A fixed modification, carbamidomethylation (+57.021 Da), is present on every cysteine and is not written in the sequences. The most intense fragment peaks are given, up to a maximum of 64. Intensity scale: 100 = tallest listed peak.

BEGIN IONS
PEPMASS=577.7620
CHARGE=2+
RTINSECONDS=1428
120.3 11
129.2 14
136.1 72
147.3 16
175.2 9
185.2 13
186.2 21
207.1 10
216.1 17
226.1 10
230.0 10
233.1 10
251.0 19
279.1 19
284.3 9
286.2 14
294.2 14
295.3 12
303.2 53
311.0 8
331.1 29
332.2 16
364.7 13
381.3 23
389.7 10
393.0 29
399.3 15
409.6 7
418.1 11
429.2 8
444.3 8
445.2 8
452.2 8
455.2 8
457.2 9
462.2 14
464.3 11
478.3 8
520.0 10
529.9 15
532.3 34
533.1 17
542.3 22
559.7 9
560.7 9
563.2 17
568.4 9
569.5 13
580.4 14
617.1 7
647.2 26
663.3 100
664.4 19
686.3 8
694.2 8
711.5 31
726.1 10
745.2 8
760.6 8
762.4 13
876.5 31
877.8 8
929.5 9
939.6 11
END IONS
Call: TNDLMQASM(+15.99)K
Reliability: 99%
PTMs: oxidation on M9 | Elemental formula: C45H79N13O18S2 | Precursor mass error: -1.1 ppm | Intensity explained: 23% | Bonds covered: 8 of 9 | Taxon: Methylorubrum extorquens | Order not shown by the fragments: T1-N2
Fragment assignments: 129.2 y1-H2O; 147.3 y1; 216.1 b2; 294.2 y2; 303.2 a3; 331.1 b3; 381.3 y3; 444.3 b4; 452.2 y4; 580.4 y5; 686.3 b6-NH3; 711.5 y6; 939.6 y8

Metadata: Source species: Methylorubrum extorquens PA1. Proteolytic enzyme: trypsin. The peptide ions were fragmented by HCD; the mass spectrometer was Orbitrap Fusion. MS2 resolution: low (0.5 m/z tolerance).